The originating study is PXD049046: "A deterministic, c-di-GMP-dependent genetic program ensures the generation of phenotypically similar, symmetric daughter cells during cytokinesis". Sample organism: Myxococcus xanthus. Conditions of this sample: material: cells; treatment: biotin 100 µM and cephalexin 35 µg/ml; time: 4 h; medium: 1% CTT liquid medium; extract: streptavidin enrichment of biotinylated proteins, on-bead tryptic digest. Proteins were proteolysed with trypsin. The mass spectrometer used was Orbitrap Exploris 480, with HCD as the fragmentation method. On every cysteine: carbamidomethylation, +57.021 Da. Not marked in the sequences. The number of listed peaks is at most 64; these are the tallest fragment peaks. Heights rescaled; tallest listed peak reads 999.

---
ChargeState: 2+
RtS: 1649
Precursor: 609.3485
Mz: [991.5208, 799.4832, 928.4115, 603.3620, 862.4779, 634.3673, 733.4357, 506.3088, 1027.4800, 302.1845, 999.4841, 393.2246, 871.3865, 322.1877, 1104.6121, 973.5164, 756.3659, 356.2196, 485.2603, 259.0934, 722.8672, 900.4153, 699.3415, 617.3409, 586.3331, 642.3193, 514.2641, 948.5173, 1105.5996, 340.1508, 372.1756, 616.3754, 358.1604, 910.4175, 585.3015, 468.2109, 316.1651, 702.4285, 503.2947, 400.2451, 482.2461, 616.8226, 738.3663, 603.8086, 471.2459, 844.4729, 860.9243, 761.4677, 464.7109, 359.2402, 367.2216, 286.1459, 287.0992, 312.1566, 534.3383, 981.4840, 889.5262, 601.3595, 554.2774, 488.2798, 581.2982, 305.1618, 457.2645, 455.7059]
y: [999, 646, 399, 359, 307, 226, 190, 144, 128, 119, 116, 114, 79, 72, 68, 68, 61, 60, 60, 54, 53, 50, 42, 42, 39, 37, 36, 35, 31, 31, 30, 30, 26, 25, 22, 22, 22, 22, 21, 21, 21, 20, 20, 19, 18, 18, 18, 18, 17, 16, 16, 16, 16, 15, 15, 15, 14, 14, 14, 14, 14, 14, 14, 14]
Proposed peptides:
1) LIEEVQLAFR	99%
Mods: none
Theoretical neutral mass: 1216.6816 Da
Precursor error: +0.7 ppm
Matched intensity: 49%
Precursor neutral mass: 1216.682 Da
Labelled peaks: 322.19 (y2), 393.22 (y3), 506.31 (y4), 634.37 (y5), 733.44 (y6), 367.22 (y6²⁺), 862.48 (y7), 991.52 (y8), 1104.61 (y9), 356.22 (b3), 485.26 (b4), 305.16 (y2-NH3), 617.34 (y5-NH3), 844.47 (y7-H2O), 973.52 (y8-H2O), 457.26 (a4), 259.09 (int(EE)), 340.15 (int(EEV-H2O)), 358.16 (int(EEV)), 372.18 (int(IEE)), 471.25 (int(IEEV))
Apparently also in the isolation window: ERLDAGGGNGVPVPFALR (3+), giving 359.24 (y3), 514.26 (b4), 585.30 (b5), 603.36 (y5), 642.32 (b6), 699.34 (b7), 702.43 (y6), 756.37 (b8), 799.48 (y7)